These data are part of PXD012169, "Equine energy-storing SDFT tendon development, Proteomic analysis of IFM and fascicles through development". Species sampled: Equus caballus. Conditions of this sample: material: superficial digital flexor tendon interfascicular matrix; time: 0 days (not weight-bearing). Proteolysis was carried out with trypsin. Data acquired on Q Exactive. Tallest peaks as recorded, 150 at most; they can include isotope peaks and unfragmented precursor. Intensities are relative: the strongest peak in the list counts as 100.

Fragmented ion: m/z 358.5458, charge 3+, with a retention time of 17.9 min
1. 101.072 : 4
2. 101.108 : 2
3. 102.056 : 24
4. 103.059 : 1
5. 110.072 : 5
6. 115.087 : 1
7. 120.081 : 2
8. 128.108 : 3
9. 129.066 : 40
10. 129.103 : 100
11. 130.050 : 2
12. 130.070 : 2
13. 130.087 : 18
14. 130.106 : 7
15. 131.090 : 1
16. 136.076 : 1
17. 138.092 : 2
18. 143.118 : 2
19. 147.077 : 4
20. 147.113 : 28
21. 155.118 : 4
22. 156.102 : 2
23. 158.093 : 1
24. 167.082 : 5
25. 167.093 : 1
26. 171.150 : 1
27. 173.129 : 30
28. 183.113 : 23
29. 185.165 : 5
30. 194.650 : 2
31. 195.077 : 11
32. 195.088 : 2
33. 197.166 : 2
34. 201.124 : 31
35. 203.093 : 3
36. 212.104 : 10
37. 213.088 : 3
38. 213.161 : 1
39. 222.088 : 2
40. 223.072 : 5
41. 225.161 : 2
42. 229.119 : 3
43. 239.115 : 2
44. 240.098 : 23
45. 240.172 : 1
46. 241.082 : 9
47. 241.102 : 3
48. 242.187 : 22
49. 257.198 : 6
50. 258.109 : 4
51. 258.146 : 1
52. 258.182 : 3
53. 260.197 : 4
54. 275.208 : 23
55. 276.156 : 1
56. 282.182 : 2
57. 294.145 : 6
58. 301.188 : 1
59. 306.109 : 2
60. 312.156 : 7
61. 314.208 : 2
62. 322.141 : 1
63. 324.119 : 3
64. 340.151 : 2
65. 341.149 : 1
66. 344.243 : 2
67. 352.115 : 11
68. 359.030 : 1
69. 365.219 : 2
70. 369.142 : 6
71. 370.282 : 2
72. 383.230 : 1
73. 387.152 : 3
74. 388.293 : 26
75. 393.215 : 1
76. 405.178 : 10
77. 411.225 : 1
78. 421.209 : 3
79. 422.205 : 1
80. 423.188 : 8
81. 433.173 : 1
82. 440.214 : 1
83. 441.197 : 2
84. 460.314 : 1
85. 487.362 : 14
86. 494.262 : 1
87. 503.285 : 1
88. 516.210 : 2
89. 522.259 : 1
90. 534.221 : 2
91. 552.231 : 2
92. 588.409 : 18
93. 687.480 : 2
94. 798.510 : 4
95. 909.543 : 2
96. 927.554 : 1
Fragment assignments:
147.113: y1
275.208: y2
388.293: y3
194.650: y3^2+
487.362: y4
588.409: y5
687.480: y6
344.243: y6^2+
258.109: b2
387.152: b3
129.103: y1-H2O
130.087: y1-NH3
257.198: y2-H2O
258.182: y2-NH3
370.282: y3-H2O
798.510: y7-H2O
927.554: y8-NH3
240.098: b2-H2O
241.082: b2-NH3
369.142: b3-H2O
102.056: a1
314.208: int(TVL)
101.072: immonium Q
101.108: immonium K
103.059: a1 isotope
131.090: y1-NH3 isotope
241.102: b2-H2O isotope
Rank 1: EQEVTVLKK
Conf.: 99%
Other possibilities: none close
Modifications: none
Elemental formula: C47H84N12O16
Calculated mass: 1072.6128 Da
Intensity explained: 50%
Cleavages seen: 7 of 8
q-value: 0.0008
Source protein: Myosin-11 (MYH11, A0A5F5PQB1)
Location: 1180-1188
Protein's organism: Equus caballus
Observed mass: 1072.616 Da